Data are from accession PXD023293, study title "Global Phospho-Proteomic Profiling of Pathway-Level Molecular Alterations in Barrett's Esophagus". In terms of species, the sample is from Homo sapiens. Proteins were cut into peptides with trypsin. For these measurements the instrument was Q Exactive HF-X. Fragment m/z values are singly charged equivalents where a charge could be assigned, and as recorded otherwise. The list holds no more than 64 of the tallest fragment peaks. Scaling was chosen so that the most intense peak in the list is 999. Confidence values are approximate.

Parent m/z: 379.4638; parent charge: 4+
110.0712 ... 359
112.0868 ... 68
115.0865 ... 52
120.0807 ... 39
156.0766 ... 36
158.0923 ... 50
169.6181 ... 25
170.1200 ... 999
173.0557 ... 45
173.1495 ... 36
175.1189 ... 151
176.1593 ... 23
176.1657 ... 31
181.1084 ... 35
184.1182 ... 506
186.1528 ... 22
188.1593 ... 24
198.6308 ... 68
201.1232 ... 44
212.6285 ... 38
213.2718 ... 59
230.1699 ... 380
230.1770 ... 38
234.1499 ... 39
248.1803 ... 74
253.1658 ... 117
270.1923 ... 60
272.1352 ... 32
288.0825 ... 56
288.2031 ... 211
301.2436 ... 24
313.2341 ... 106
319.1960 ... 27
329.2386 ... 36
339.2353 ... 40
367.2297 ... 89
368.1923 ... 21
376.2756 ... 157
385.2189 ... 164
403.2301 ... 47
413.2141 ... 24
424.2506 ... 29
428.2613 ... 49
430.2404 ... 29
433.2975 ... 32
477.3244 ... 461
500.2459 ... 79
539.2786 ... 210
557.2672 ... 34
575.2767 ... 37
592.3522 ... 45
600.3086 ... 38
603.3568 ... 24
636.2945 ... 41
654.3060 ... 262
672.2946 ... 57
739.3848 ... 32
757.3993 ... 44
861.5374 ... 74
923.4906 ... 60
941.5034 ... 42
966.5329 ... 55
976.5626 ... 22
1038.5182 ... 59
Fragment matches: 376.2756 (y1 +K[+229.1629]), 477.3244 (y2 +T), 592.3522 (y3 +N[+0.9840]), 861.5374 (y5 +LR), 976.5626 (y6 +D), 367.2297 (b1 +[+229.1629]-H), 184.1182 (b1(2+)), 424.2506 (b2 +G), 212.6285 (b2(2+)), 539.2786 (b3 +D), 654.3060 (b4 +D), 923.4906 (b6 +LR), 1038.5182 (b7 +N[+0.9840]), 636.2945 (b4-H2O), 339.2353 (a1), 288.0825 (internal GDD), 385.2189 (internal DLR), 500.2459 (internal DDLR), 110.0712 (Imm-H), 112.0868 (Imm-R-NH3), 230.1699 (tag ion)
Best candidate: [+229.1629]-HGDDLRN[+0.9840]TK[+229.1629] (confidence 99%)
Modifications: a TMT 6/10/11-plex tag on the N-terminus, deamidation on N7 and a TMT 6/10/11-plex tag on K9
Elemental formula: C58[13C]8H109N17[15N]2O21
Theoretical neutral mass: 1513.8255 Da
Precursor mass error: +0.4 ppm
Bond coverage: 7 of 8
Order taken from the database: L5-R6